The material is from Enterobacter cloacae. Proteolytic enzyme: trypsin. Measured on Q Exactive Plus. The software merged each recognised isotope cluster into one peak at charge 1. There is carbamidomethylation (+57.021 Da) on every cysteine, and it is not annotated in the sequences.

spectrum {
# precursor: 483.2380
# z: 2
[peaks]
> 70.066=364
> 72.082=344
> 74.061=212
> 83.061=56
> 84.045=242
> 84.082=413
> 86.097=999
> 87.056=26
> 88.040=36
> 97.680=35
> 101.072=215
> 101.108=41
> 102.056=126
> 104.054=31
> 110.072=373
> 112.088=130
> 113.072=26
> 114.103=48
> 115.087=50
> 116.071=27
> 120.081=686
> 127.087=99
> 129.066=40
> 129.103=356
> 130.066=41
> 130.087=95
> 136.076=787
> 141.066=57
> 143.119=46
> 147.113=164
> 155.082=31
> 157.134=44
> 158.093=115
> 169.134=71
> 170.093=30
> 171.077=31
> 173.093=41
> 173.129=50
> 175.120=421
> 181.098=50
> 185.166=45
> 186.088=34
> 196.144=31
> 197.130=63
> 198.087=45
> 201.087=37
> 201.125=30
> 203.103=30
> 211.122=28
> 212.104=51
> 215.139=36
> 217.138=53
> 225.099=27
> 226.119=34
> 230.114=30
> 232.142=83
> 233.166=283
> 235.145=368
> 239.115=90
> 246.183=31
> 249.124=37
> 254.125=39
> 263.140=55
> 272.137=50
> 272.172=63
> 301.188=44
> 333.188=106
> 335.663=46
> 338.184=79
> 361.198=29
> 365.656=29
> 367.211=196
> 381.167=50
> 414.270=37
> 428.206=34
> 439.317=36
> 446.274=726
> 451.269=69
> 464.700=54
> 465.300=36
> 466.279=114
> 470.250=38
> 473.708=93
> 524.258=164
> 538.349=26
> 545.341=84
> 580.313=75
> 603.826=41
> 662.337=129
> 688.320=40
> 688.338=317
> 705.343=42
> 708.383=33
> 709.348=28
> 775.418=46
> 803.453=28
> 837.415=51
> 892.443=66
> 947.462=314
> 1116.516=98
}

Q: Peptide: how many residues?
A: Residues: 8.

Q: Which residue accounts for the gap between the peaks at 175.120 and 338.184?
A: The two peaks differ by 163.064; this matches tyrosine (Y), residue mass 163.063.

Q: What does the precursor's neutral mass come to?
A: (m/z − 1.00728) × 2 = 964.461 Da.

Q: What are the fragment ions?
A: 84.045 imm E-H2O | 86.097 imm L/I | 101.072 a1 | 102.056 imm E | 112.088 imm R-NH3 | 136.076 imm Y | 158.093 a2 | 175.120 y1 | 186.088 b2 | 239.115 b3-H2O | 338.184 y2 | 451.269 y3 | 580.313 y4 | 837.415 y7

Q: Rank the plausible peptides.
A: QGAEEIYR
Confidence in the match: almost certain, 99%

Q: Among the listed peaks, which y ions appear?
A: y1, y2, y3, y4 and y7.

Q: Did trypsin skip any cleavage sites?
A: The peptide contains none.